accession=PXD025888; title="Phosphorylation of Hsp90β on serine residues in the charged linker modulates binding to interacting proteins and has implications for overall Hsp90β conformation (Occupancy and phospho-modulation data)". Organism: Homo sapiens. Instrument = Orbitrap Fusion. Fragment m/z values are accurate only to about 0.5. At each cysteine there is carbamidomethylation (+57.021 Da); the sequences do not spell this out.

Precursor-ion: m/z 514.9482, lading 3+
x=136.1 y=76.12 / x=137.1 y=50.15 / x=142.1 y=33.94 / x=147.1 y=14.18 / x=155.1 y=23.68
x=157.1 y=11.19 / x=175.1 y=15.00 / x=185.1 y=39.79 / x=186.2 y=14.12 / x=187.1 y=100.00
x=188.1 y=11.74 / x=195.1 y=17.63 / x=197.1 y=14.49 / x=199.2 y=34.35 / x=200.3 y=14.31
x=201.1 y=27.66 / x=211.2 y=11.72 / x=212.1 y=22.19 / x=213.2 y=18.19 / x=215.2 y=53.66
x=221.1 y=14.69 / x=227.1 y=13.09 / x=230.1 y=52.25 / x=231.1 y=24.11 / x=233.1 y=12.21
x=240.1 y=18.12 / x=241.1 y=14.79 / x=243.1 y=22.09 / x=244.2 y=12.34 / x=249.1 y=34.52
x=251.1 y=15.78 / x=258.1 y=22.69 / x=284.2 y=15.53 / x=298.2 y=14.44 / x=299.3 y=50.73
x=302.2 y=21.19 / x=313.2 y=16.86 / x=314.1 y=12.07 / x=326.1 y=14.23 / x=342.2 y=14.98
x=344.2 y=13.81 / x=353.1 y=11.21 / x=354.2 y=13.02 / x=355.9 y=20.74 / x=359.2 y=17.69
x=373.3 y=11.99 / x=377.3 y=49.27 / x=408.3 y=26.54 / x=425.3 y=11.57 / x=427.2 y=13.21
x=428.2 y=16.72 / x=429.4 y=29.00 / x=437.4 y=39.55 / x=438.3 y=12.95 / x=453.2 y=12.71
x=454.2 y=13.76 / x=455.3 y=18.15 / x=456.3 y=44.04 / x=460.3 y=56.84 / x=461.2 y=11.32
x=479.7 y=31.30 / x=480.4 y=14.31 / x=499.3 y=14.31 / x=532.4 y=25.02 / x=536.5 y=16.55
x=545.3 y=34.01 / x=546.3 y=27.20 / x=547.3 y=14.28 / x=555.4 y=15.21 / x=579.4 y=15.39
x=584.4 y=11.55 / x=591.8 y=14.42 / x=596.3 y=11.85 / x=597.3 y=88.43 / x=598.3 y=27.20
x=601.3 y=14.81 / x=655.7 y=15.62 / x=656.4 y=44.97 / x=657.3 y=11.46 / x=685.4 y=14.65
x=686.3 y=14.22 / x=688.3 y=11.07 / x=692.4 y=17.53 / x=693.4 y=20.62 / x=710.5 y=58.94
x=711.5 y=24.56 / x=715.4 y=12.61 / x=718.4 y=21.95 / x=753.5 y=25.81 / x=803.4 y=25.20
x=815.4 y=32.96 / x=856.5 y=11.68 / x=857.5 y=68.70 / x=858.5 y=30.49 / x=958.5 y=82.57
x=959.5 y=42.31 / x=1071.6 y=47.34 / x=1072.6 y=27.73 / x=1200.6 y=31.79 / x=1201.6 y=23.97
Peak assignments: 185.1 y1+, 313.2 y2+, 157.1 y2++, 460.3 y3+, 597.3 y4+, 299.3 y4++, 710.5 y5+, 355.9 y5++, 857.5 y6+, 429.4 y6++, 958.5 y7+, 479.7 y7++, 1071.6 y8+, 536.5 y8++, 1200.6 y9+, 715.4 y11++, 215.2 b2+, 692.4 y5-H2O+, 693.4 y5-NH3+, 197.1 b2-H2O+, 326.1 b3-NH3+, 454.2 b4-H2O+, 187.1 a2+, 461.2 y3+ M+1, 598.3 y4+ M+1, 711.5 y5+ M+1, 858.5 y6+ M+1, 959.5 y7+ M+1, 1072.6 y8+ M+1, 1201.6 y9+ M+1
Proposed sequence: ITQELTFLHFQR(+10)
Assignment confidence: 0.99
Modifications: a heavy SILAC label on R12; Explained intensity: 42%; Cleavages seen: 11 of 11; Protein: FAST kinase domain-containing protein 1, mitochondrial (FASTKD1, Q53R41); Protein positions: 381-392; Taxon: Homo sapiens; Neutral mass: 1541.823 Da